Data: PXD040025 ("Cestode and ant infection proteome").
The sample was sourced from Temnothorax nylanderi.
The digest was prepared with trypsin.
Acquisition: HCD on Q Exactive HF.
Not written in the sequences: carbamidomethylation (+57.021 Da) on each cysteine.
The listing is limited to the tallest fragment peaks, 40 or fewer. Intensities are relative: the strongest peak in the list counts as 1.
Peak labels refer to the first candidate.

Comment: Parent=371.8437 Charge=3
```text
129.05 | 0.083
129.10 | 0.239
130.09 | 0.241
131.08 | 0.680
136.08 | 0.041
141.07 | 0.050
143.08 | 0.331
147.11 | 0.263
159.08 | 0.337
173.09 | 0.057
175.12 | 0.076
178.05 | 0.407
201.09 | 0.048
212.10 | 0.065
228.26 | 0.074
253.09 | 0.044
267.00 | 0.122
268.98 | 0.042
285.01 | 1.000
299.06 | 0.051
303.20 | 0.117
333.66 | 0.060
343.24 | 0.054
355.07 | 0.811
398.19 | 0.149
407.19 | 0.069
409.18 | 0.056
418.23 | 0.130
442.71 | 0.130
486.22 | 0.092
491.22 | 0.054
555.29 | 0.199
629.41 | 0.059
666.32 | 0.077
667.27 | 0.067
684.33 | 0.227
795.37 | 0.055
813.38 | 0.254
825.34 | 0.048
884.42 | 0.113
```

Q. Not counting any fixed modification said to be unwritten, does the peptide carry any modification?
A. No modification to report.

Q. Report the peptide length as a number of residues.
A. 11 residues in total.

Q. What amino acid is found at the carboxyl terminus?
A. That is lysine (K).

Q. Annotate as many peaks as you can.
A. 129.10 y(1)-H2O, 130.09 y(1)-NH3, 143.08 b(2), 147.11 y(1), 212.10 b(3)-H2O, 303.20 y(3), 333.66 y(6)-H2O(2+), 398.19 y(7)-H2O(2+), 407.19 y(7)(2+), 409.18 internal HDGV, 418.23 y(4), 442.71 y(8)(2+), 486.22 y(9)(2+), 555.29 y(5), 666.32 y(6)-H2O, 684.33 y(6), 795.37 y(7)-H2O, 813.38 y(7), 884.42 y(8)

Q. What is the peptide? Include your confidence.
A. AASAEEHDGVK
Est. probability: 99%

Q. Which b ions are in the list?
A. b2.